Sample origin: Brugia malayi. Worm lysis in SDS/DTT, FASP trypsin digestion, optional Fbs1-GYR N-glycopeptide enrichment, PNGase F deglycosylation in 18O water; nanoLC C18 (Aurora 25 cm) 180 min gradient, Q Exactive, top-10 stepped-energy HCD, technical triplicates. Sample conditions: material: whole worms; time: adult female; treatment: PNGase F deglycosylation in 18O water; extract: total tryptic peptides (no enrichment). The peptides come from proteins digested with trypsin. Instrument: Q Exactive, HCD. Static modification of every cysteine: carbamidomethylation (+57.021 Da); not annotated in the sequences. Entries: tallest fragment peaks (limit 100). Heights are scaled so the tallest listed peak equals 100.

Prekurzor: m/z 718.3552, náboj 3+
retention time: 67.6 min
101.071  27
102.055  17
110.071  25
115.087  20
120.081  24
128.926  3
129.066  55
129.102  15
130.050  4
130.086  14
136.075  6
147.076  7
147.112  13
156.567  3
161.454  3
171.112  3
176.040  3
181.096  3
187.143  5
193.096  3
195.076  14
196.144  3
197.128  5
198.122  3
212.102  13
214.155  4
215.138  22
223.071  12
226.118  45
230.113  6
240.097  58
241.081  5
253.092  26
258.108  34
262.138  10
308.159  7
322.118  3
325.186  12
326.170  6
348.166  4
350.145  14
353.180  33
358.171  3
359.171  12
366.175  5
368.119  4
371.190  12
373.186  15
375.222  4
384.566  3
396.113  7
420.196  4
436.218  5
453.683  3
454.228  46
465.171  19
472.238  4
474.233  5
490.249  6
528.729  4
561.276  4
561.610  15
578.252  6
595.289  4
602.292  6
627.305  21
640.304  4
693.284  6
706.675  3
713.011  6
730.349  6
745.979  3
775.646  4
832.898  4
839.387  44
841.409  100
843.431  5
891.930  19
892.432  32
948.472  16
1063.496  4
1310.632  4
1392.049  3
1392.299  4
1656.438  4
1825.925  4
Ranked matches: {"EQLTPQFTQQIPDHDIDK": 0.99}
Modifications: none | Bonds covered: 9 of 17 | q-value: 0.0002 | Precursor neutral mass: 2152.044 Da | Order taken from the database: E1-Q2, P5-I11, P12-D13
Peak labels: 147.112 y1 +K | 262.138 y2 +D | 375.222 y3 +I | 490.249 y4 +D | 627.305 y5 +H | 839.387 y7 +PD | 420.196 y7++ | 841.409 y14++ | 891.930 y15++ +T | 948.472 y16++ +L | 258.108 b2 +EQ | 371.190 b3 +L | 472.238 b4 +T | 129.102 y1-H2O | 130.086 y1-NH3 | 1063.496 y9-NH3 | 832.898 y14-NH3++ | 240.097 b2-H2O | 241.081 b2-NH3 | 353.180 b3-H2O | 454.228 b4-H2O | 102.055 a1 | 230.113 a2 | 187.143 internal LT-CO | 197.128 internal LT-H2O | 198.122 internal PQ-CO | 215.138 internal LT | 226.118 internal PQ | 253.092 internal DH | 326.170 internal IPD | 350.145 internal PDH | 358.171 internal TQQ | 366.175 internal HDI | 368.119 internal DHD | 373.186 internal PQF | 465.171 internal PDHD | 474.233 internal TPQF | 578.252 internal PDHDI | 602.292 internal PQFTQ | 693.284 internal PDHDID | 730.349 internal PQFTQQ | 101.071 Imm-Q | 110.071 Imm-H | 120.081 Imm-F | 892.432 y15++ isotope